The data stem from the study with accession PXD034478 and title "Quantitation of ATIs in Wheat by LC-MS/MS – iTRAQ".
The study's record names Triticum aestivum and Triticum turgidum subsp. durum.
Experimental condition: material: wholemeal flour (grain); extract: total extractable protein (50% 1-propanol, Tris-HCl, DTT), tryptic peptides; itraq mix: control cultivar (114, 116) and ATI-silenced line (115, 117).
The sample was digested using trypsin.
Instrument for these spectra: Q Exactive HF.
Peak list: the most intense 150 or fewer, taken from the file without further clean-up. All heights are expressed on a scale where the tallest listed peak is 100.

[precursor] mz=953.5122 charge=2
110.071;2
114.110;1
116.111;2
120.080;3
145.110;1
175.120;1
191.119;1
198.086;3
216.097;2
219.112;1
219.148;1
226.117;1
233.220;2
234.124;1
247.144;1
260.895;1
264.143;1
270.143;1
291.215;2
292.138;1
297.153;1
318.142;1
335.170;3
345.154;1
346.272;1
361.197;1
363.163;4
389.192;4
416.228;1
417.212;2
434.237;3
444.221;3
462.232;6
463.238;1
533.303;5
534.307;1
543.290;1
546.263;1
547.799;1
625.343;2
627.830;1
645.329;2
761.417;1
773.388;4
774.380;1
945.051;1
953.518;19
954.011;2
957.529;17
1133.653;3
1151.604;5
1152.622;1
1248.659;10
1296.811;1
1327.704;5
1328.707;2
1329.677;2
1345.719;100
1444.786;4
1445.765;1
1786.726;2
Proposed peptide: GSAFVVPPGHPVVEIASSR (high, 99%)
Modified residues: none | Chemical formula: C86H136N24O25 | Calculated mass: 1905.0108 Da | Precursor error: -0.5 ppm | Backbone bonds with an ion: 11 of 18 | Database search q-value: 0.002
Peak annotations:
110.071 → imm. H
114.110 → tag reporter
116.111 → tag reporter
120.080 → imm. F
175.120 → y_1
191.119 → internal AF-CO
198.086 → b_3-H2O
216.097 → b_3
219.112 → internal AF
219.148 → internal FV-CO
247.144 → internal FV
292.138 → internal PGH
335.170 → a_4
345.154 → b_4-H2O
363.163 → b_4
389.192 → internal PPGH
434.237 → a_5
444.221 → b_5-H2O
462.232 → b_5
463.238 → b_5 isotope
533.303 → y_5
534.307 → y_5 isotope
543.290 → b_6-H2O
547.799 → y_10++
761.417 → y_7
957.529 → y_9
1151.604 → y_11
1248.659 → y_12
1327.704 → y_13-H2O
1328.707 → y_13-H2O isotope
1345.719 → y_13
1444.786 → y_14